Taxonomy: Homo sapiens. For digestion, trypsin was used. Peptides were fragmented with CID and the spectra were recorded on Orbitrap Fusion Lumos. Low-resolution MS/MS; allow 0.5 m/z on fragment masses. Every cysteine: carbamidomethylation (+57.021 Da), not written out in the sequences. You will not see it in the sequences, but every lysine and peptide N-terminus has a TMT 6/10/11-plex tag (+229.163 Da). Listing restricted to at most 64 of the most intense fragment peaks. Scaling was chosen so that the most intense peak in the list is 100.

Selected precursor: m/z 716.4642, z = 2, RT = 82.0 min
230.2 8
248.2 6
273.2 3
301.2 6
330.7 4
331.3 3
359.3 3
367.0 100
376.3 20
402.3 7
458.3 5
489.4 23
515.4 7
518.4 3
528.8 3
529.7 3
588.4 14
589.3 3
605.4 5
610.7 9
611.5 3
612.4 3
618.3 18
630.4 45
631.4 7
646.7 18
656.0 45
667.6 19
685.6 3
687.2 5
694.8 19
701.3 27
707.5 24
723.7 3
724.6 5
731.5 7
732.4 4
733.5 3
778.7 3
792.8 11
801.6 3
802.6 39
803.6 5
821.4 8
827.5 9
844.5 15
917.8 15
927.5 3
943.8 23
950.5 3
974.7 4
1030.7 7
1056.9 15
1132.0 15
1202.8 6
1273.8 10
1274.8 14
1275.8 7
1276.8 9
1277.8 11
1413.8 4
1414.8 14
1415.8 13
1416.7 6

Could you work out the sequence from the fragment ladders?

Precursor at m/z 716.4642 and 2+, hence neutral mass 1430.914 Da.

y series, read from the C-terminus, starting from water plus a proton (19.018):
y1 376.3: +357.3 = K(+229.16)
y2 489.4: +113.1 = L/I
y3 588.4: +99.0 = V
y5 802.6: +214.2 = a gap that could be D + V, or L/I + T
y6 917.8: +115.2 = D
y7 1030.7: +112.9 = L/I
MH+ - last y ion: 401.2 = a gap that could be A + T, or D + G, after taking off the terminal +229.16

Start at 1.007 (a proton) and follow the b series from the N-terminus:
b1 301.2: +300.2 = A with the terminal +229.16
b2 402.3: +101.1 = T
b3 515.4: +113.1 = L/I
b4 630.4: +115.0 = D
b5 731.5: +101.1 = T
b6 844.5: +113.0 = L/I
The last b ion falls 569.4 short of MH+ minus water, which corresponds to a gap of unknown composition

Matched peptide: ATLDTLVLK. Calculated mass: 1430.911 Da. The ladders do not distinguish L from I.

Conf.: 0.99
Peak labels: a1 273.2, b1 301.2, y1-NH3 359.3, y1 376.3, b2 402.3, y2 489.4, b3 515.4, y3 588.4, y3 isotope 589.3, b4 630.4, b4 isotope 631.4, precursor-H2O 2+ 707.5, b5 731.5, b5 isotope 732.4, y5 802.6, y5 isotope 803.6, b6-NH3 827.5, b6 844.5, y6 917.8, y7 1030.7